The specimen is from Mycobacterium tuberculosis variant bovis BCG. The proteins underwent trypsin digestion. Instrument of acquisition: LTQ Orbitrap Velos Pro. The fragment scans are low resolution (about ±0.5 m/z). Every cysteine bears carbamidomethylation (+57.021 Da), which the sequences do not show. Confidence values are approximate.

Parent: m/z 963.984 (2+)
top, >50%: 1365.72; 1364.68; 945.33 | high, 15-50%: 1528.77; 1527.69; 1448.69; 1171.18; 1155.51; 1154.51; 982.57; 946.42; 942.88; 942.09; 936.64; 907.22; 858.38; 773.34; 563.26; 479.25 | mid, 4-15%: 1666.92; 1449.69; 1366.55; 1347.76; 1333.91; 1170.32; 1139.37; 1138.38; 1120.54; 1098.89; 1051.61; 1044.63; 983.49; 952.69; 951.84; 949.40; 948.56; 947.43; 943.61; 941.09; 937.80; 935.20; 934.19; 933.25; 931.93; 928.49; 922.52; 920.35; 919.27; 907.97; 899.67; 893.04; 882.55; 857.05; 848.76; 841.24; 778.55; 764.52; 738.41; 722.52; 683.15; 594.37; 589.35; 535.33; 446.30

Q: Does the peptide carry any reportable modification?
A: Modifications to report: none.

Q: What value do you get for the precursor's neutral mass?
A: 1925.953 Da, the result of (m/z minus 1.00728) times 2.

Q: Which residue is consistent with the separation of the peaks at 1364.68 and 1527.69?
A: The observed gap, 163.01, agrees with the residue mass of tyrosine (Y), 163.06.

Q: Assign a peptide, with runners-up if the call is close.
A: KGDVYPIGDGFALDFAGGK (secure, 99%)

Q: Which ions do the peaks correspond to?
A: y5 at 479.25, a5 at 535.33, b5 at 563.26, y6 at 594.37, y15(2+) at 764.52, b7 at 773.34, y8 at 778.55, b9-NH3 at 928.49, b9 at 945.33, y10 at 982.57, y10 isotope at 983.49, y12 at 1154.51, y12 isotope at 1155.51, y14-NH3 at 1347.76, y14 at 1364.68, y14 isotope at 1365.72, b14 at 1448.69, b14 isotope at 1449.69, y15 at 1527.69, y15 isotope at 1528.77, b16 at 1666.92

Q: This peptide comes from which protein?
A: Transmembrane alanine and glycine rich protein (ERS007720_01611, A0A655IQZ8), residues 63 to 81 (not unique: other genes encoding it, 2).

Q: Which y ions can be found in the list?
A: y5, y6, y8, y10, y12, y14 and y15.

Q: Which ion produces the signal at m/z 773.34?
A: m/z: 773.34 | Ion: b7 | Description: the first 7 residues (KGDVYPI), charge 1+